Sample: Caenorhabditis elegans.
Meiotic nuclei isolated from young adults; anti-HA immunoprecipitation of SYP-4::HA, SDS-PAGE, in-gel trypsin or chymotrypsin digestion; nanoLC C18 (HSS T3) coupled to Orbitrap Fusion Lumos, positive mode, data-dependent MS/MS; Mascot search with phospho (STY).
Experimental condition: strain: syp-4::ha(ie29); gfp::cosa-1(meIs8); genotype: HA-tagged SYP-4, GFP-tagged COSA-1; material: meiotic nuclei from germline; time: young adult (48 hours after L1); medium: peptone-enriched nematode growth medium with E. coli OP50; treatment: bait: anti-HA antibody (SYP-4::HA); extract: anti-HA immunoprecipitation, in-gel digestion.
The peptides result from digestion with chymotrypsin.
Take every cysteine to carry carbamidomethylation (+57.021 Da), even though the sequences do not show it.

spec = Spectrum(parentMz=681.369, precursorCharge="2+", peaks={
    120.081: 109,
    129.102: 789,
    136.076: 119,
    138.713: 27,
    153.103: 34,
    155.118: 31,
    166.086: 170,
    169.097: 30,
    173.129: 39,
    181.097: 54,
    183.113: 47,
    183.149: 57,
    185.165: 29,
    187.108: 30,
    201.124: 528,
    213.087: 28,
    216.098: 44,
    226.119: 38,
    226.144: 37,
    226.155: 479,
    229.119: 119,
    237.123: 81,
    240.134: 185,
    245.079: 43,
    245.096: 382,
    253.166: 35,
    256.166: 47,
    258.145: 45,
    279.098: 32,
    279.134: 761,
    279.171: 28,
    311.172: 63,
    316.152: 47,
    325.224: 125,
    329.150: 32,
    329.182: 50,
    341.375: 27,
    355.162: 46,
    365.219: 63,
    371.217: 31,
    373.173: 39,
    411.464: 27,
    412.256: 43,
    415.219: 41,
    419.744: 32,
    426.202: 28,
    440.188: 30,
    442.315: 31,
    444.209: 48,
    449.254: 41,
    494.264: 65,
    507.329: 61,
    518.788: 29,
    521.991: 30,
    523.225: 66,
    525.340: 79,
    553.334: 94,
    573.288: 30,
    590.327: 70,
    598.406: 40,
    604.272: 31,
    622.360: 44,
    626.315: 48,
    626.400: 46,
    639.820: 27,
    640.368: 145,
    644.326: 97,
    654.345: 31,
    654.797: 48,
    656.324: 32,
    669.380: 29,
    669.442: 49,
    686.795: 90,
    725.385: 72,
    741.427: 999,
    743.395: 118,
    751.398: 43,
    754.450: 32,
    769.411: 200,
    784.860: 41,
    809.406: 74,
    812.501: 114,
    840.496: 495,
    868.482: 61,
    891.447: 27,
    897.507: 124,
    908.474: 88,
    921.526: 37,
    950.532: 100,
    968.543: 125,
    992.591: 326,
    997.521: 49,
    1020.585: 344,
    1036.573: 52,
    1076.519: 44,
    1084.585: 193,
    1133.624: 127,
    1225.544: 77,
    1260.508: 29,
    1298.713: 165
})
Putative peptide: DLPKVSIDEKAF
P(correct): 99%
Modified residues: none
Molecular formula: C62H100N14O20
Matched intensity: 19%
Backbone bonds with an ion: 9 of 11
Protein match: Transaldolase (tald-1, Q966C7)
Location: 272-283
Organism: Caenorhabditis elegans
Observed mass: 1360.723 Da
Order not shown by the fragments: D1-L2, I7-D8
Interpreted peaks:
- 120.08: F immonium
- 166.09: y1
- 201.12: a2
- 229.12: b2
- 237.12: y2
- 365.22: y3
- 494.26: y4
- 518.79: y9^2+
- 525.34: a5
- 553.33: b5
- 622.36: b6-H2O
- 640.37: b6
- 809.41: y7
- 868.48: b8
- 891.45: y8-NH3
- 908.47: y8
- 997.52: b9
- 1036.57: y9
- 1133.62: y10